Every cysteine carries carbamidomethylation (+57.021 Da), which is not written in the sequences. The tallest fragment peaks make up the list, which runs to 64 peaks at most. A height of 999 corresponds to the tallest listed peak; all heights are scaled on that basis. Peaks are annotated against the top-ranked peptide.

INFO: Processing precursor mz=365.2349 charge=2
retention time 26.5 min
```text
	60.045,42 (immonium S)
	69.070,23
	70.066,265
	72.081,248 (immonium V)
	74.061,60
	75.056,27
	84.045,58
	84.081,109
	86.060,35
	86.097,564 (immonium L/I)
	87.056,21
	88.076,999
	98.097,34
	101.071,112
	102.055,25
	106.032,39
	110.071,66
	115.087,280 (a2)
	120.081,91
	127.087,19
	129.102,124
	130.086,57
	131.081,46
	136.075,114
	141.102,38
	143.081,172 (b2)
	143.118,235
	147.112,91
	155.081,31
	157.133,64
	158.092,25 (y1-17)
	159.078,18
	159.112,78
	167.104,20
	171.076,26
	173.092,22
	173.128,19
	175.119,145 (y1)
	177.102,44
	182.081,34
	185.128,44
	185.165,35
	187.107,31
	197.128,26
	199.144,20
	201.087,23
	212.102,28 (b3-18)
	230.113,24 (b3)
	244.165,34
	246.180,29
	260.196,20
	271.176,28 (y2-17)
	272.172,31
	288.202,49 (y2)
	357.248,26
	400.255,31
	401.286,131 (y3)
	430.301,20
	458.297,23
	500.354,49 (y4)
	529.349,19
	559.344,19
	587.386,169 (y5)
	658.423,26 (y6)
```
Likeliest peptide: AASVIIR
Chance of being right: 99%
Calculated mass: 728.4545 Da; Bonds covered: 6 of 6; Specificity: one end was not made by the enzyme; Order not fixed by the main ion series: none

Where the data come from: Sample details: genotype: wild type; material: liver. Cleavage enzyme: trypsin. Ion dissociation was performed by HCD.